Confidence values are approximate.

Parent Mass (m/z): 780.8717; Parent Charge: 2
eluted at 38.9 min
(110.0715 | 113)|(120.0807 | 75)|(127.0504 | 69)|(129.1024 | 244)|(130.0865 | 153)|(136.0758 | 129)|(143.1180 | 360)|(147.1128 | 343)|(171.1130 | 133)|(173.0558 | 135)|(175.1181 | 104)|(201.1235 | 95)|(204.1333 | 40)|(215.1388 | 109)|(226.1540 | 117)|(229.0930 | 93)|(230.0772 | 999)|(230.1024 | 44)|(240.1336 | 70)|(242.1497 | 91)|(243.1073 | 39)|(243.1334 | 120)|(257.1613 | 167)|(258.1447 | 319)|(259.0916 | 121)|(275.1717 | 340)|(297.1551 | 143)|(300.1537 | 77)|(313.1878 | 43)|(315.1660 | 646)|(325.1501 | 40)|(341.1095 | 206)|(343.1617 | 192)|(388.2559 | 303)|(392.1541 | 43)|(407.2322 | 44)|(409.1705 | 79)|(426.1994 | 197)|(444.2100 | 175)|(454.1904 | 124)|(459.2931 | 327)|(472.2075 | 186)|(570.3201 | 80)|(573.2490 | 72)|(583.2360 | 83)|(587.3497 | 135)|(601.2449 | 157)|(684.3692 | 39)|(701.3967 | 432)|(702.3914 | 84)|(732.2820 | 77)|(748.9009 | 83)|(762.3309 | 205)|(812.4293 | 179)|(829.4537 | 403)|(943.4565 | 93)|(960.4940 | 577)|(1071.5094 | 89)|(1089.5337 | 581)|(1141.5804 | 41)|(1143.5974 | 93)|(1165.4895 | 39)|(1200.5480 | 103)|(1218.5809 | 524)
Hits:
#1 N[Deamidated]GGLEEMQNQALQK: confident
PTMs: deamidation on N1 | Formula: C63H105N19O25S | Calculated monoisotopic mass: 1559.7250 Da | Precursor mass error: +2.5 ppm | Matched intensity: 79% | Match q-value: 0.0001 | Neutral mass: 1559.729 Da | Stretches of unproven order: N1-G2
Peak labels:
y1 147.1128
y2 275.1717
y3 388.2559
y4 459.2931
y5 587.3497
y6 701.3967
y7 829.4537
y8 960.4940
y9 1089.5337
y10 1218.5809
b2 173.0558
b3 230.0772
b4 343.1617
b5 472.2075
b6 601.2449
b7 732.2820
y1-H2O 129.1024
y1-NH3 130.0865
y2-H2O 257.1613
y2-NH3 258.1447
y5-NH3 570.3201
y6-NH3 684.3692
y7-NH3 812.4293
b4-H2O 325.1501
b5-H2O 454.1904
b6-H2O 583.2360
a4 315.1660
a5 444.2100
a6 573.2490
internal GL-CO 143.1180
internal GL 171.1130
internal LE-CO 215.1388
internal LQ 242.1497
internal QN 243.1073
internal LE 243.1334
internal EE 259.0916
internal GLE 300.1537
internal QAL 313.1878

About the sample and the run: This one is from Psylliodes chrysocephalus. The peptides come from proteins digested with trypsin. Data were collected with HCD fragmentation on Q Exactive.